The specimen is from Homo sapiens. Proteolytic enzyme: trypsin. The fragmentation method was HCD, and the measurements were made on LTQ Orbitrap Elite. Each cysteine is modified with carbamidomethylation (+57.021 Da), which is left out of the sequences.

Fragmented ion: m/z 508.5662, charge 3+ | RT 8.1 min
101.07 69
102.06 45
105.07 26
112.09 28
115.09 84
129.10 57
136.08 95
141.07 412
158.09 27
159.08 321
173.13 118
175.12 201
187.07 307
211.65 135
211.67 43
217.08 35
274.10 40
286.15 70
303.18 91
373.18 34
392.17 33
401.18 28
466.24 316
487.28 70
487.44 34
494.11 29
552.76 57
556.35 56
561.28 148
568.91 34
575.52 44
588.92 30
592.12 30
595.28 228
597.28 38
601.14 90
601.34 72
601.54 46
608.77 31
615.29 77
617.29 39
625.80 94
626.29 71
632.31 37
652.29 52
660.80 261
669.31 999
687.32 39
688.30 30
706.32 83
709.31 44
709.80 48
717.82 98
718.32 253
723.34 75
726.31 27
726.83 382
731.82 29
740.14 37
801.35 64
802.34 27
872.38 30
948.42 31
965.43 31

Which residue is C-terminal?
Arginine, R.

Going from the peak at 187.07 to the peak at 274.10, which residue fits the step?
A gap of 87.03 fits serine (S), residue mass 87.03.

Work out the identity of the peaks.
m/z 175.12: y_1+
m/z 303.18: y_2+
m/z 466.24: y_3+
m/z 595.28: y_4+
m/z 723.34: y_5+
m/z 561.28: y_8++
m/z 625.80: y_9++
m/z 669.31: y_10++
m/z 726.83: y_11++
m/z 187.07: b_2+
m/z 274.10: b_3+
m/z 801.35: b_7+
m/z 401.18: b_7++
m/z 158.09: y_1-NH3+
m/z 286.15: y_2-NH3+
m/z 706.32: y_5-NH3+
m/z 948.42: y_7-NH3+
m/z 552.76: y_8-NH3++
m/z 617.29: y_9-NH3++
m/z 660.80: y_10-NH3++
m/z 717.82: y_11-H2O++
m/z 718.32: y_11-NH3++
m/z 392.17: b_7-H2O++
m/z 159.08: a_2+
m/z 217.08: int(SE)
m/z 101.07: immonium Q
m/z 102.06: immonium E
m/z 112.09: immonium R-NH3
m/z 136.08: immonium Y

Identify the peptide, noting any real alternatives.
ADSERQNQEYQR, firm, 99%